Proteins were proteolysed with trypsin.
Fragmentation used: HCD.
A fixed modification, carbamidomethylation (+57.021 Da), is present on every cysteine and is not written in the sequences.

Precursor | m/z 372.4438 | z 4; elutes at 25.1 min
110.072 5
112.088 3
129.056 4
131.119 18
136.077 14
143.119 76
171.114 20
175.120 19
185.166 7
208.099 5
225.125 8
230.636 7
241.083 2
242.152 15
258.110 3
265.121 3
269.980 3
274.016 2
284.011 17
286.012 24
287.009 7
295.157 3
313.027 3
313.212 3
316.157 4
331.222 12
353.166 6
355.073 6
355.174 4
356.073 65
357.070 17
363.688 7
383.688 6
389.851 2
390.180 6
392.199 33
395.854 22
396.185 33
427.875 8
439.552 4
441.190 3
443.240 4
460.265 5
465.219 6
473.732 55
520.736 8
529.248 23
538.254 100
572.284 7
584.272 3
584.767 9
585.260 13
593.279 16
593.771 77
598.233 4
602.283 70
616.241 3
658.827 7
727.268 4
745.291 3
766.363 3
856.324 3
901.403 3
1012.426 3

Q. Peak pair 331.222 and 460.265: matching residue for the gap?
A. Here the gap is 129.043, a match for glutamate (E) with its residue mass of 129.043.

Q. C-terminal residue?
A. Arginine, R.

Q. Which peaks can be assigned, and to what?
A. imm H at 110.07, imm R-NH3 at 112.09, imm Y at 136.08, a2 at 143.12, b2 at 171.11, y1 at 175.12, y3(2+) at 230.64, int LQ at 242.15, int QE at 258.11, y4(2+) at 295.16, y2-H2O at 313.21, y7(3+) at 316.16, y2 at 331.22, y5-NH3(2+) at 355.17, y5(2+) at 363.69, y6-NH3(2+) at 383.69, y6(2+) at 392.20, y10(3+) at 439.55, y3-NH3 at 443.24, y3 at 460.27, y7-NH3(2+) at 465.22, y7(2+) at 473.73, y8-H2O(2+) at 529.25, y8(2+) at 538.25, y4-NH3 at 572.28, y9-H2O(2+) at 593.28, y9-NH3(2+) at 593.77, y9(2+) at 602.28, y10(2+) at 658.83, y6-NH3 at 766.36

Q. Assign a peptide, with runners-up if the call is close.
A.
1. AVLQEYGHEERR - high, 99%